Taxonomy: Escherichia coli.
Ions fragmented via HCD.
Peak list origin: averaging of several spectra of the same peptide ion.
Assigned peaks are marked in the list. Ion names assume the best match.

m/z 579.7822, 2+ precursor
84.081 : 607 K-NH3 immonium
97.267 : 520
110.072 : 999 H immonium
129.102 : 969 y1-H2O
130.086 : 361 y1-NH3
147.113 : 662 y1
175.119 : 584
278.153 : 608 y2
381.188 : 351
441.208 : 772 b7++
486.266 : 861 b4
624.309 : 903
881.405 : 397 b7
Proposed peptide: RTLDHEEMK, 90%
Elemental formula: C47H79N15O17S; Share of listed intensity explained: 73%; Bonds covered: 3 of 8; Organism: Escherichia coli